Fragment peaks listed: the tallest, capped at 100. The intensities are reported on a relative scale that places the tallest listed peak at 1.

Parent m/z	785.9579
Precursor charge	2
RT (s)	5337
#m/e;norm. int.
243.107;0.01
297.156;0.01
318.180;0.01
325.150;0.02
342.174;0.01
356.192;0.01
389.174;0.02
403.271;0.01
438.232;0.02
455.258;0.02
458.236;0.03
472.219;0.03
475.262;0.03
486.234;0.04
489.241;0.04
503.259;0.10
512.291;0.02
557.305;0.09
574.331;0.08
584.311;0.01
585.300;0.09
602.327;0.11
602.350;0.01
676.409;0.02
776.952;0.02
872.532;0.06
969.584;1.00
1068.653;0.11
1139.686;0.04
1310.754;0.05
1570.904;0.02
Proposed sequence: FLGNAVPPVFAVIAR (uncertain) / FIGNAVPPVFAVIAR (uncertain)
These differ only by I and L, which have the same mass.
Precursor neutral mass: 1569.901 Da
Ion assignments (top candidate):
- internal GNA, 243.11
- b3, 318.18
- internal GNAV, 342.17
- internal LGNA, 356.19
- a5, 475.26
- b5-NH3, 486.23
- b5, 503.26
- a6, 574.33
- b6-H2O, 584.31
- b6-NH3, 585.30
- b6, 602.33
- y6, 676.41
- precursor-H2O++, 776.95
- y8, 872.53
- y9, 969.58
- y10, 1068.65
- y11, 1139.69
- y13, 1310.75
- precursor, 1570.90

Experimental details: The proteins underwent trypsin digestion. Data acquired on timsTOF Pro.